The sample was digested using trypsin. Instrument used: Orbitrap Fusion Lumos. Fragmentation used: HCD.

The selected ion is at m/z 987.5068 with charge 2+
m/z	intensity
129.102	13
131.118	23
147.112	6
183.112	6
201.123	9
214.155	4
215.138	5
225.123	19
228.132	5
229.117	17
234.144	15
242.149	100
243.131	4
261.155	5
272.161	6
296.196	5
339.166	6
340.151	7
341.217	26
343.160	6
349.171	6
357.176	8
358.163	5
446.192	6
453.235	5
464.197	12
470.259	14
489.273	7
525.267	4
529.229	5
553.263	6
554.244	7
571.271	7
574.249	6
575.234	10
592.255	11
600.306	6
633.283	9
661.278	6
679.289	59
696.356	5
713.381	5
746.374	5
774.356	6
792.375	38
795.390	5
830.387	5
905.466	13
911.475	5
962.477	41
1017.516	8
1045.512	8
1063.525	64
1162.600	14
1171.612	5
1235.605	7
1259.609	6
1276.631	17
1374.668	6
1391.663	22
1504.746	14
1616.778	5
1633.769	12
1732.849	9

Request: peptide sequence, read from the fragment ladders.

Precursor: m/z 987.5068; charge: 2+; neutral mass: 1972.999 Da.

We read the y series from the C-terminus, starting from water plus a proton (19.018):
y1 147.112: +128.094 = K
y2 234.144: +87.032 = S
y3 349.171: +115.027 = D
y4 464.197: +115.026 = a gap consistent with D
y5 592.255: +128.058 = Q
y6 679.289: +87.034 = S
y7 792.375: +113.086 = L/I
y9 962.477: +170.102 = a gap that fits A + V, or G + L/I (order open)
y10 1063.525: +101.048 = T
y11 1162.600: +99.075 = V
y12 1276.631: +114.031 = N
y13 1391.663: +115.032 = D
y14 1504.746: +113.083 = L/I
y16 1732.849: +228.103 = a gap that fits D + L/I, or E + V, or M + P, or N + N (order open)
From the last y ion up to MH+: 241.16 = a gap that fits L/I + Q (order open)

Take a proton (1.007) as the start and read the b series from the N-terminus:
b2 242.149: +241.142 = a gap that fits L/I + Q (order open)
b3 341.217: +99.068 = V
b4 470.259: +129.042 = E
b? 911.475: +441.216 = an unresolved gap

That gives [241.142 Da]VELDNVT[170.102 Da]LSQ[115.026 Da]DSK; these steps do not settle the rest. Mass does not tell L from I, so L stands for either.

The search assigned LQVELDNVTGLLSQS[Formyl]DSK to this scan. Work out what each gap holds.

- LQ: calculated 241.143, observed 241.142
- GL: calculated 170.106, observed 170.102
- S[Formyl]: calculated 115.027, observed 115.026
Peptide mass: 1972.995 Da (calculated).

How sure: probable
Labelled peaks:
ion	m/z
y1-H2O	129.10
y1	147.11
VT-H2O internal	183.11
VT internal	201.12
a2	214.16
b2-NH3	225.12
QV internal	228.13
VE internal	229.12
y2	234.14
b2	242.15
TGL internal	272.16
QVE-H2O internal	339.17
ELD-H2O internal	340.15
b3	341.22
LDN internal	343.16
y3	349.17
QVE internal	357.18
ELD internal	358.16
y4-H2O	446.19
b4-NH3	453.24
y4	464.20
b4	470.26
y5-H2O	574.25
y5-NH3	575.23
y5	592.26
y6-H2O	661.28
y6	679.29
y7-H2O	774.36
y7	792.38
b7-NH3	795.39
b8	911.48
y9	962.48
y10-H2O	1045.51
y10	1063.53
y11	1162.60
y12-NH3	1259.61
y12	1276.63
y13	1391.66
y14	1504.75
y16	1732.85